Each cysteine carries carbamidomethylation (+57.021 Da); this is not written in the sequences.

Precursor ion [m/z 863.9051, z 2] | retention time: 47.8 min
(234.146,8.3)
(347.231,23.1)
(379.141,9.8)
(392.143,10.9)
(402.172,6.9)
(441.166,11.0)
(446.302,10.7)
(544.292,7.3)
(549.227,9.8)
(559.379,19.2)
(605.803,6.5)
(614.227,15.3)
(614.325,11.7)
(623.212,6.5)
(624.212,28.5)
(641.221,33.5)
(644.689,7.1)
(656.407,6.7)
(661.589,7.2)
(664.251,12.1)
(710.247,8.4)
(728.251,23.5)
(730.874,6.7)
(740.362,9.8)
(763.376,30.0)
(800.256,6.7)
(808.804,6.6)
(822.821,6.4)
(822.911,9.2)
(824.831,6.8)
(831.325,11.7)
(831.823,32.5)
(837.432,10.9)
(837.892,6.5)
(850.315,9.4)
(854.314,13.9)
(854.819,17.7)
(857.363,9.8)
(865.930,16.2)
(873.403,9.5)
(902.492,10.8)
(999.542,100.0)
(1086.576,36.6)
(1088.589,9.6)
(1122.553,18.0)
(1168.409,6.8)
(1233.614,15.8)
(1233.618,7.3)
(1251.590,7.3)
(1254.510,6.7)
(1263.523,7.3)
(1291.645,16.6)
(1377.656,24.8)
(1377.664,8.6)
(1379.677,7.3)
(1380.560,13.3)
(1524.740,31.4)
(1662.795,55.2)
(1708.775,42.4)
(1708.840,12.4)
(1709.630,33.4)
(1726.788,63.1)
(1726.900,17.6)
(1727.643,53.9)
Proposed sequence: SDFSGM[Oxidation]SPNNDLVLSK
Certainty: 99%
Modifications: oxidation on M6
Monoisotopic mass: 1725.7880 Da
Cleavages seen: 10 of 15
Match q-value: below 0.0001
Order taken from the database: S1-D2, S4-G5, N9-D11, S15-K16
Peak labels:
m/z 234.146: y2
m/z 347.231: y3
m/z 446.302: y4
m/z 559.379: y5
m/z 902.492: y8
m/z 999.542: y9
m/z 1086.576: y10
m/z 1233.614: y11
m/z 1377.664: y13
m/z 1524.740: y14
m/z 641.221: b6
m/z 728.251: b7
m/z 1168.409: b11
m/z 1380.560: b13
m/z 656.407: y6-H2O
m/z 623.212: b6-H2O
m/z 664.251: b7-CH4SO
m/z 710.247: b7-H2O
m/z 1726.788: precursor

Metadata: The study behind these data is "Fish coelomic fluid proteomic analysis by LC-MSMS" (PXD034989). enzyme=trypsin. Spectrometer: timsTOF Pro.